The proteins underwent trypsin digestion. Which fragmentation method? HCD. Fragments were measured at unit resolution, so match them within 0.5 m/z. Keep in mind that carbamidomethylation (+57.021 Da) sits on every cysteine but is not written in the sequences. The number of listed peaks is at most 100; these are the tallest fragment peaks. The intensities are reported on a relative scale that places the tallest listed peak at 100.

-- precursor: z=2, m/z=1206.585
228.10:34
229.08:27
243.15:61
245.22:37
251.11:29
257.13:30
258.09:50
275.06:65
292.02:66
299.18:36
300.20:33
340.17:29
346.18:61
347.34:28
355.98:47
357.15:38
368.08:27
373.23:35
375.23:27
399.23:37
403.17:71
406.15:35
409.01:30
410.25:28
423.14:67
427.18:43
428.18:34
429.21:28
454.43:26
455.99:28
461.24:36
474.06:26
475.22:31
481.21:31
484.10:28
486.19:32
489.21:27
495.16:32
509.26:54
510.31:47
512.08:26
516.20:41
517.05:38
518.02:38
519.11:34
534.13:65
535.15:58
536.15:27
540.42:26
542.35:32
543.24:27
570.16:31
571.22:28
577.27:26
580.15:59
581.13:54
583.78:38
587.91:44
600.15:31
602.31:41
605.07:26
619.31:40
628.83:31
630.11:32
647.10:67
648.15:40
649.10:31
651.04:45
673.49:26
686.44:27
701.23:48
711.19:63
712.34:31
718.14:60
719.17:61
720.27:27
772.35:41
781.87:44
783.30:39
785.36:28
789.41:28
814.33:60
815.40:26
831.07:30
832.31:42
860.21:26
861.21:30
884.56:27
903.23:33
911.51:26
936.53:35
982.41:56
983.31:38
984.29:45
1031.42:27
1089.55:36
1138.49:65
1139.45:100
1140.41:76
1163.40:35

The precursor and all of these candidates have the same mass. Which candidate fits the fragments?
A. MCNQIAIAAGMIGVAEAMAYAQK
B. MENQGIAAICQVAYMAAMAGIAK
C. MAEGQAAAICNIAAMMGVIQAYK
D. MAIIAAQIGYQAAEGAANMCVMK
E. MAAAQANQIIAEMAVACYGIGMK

A. Matched b and y ions by option: 16 for A, 3 for B, 5 for C, 4 for D and 2 for E.

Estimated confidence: secure, 99%
Labelled peaks: y2-H2O 257.13; y2 275.06; b2 292.02; y3 346.18; b3 406.15; y4 509.26; b4 534.13; y5 580.15; b5 647.10; y6 711.19; y6 isotope 712.34; b6 718.14; y8 911.51; y9 982.41; y9 isotope 983.31; y11 1138.49